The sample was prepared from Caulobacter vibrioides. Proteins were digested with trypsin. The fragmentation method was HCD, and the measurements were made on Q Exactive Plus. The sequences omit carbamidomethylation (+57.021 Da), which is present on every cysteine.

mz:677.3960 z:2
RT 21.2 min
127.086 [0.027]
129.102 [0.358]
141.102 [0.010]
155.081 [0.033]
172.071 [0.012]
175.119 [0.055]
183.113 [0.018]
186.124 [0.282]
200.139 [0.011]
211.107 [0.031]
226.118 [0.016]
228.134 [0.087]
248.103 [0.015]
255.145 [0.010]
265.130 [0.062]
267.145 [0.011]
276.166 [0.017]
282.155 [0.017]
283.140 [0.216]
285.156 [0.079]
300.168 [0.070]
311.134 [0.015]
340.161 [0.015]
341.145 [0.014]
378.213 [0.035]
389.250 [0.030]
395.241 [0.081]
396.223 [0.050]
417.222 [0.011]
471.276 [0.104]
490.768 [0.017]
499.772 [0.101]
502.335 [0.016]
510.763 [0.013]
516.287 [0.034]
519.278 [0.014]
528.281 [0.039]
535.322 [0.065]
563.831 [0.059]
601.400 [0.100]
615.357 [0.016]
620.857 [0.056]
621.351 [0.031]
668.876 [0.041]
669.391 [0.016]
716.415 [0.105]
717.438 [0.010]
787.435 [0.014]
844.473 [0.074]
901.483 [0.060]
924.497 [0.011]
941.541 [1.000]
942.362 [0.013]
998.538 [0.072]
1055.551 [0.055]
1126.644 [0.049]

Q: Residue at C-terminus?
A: Residue: arginine (R).

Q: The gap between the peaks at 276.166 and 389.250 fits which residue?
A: Between the peaks lies a gap of 113.084, matching leucine or isoleucine (L/I), for which the residue mass is 113.084.

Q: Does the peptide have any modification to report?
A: No.

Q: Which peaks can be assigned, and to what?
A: 172.071 = int NG; 175.119 = y1; 186.124 = int GK; 200.139 = a2; 211.107 = b2-NH3; 226.118 = int PQ; 228.134 = b2; 267.145 = b3-H2O; 276.166 = y2; 285.156 = b3; 300.168 = int NGK; 341.145 = int PQD; 389.250 = y3; 395.241 = b4-H2O; 396.223 = b4-NH3; 471.276 = y8++; 502.335 = y4; 535.322 = y9++; 563.831 = y10++; 601.400 = y5; 620.857 = y11++; 668.876 = p-NH3++; 941.541 = y8; 1126.644 = y10

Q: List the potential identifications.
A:
1. INGKPQDVIITR - 99%
Probably co-isolated: ADIGPGGATVVNQR/2 at m/z 677.86, with 417.222 = y3; 516.287 = y4; 615.357 = y5; 901.483 = y9; 998.538 = y10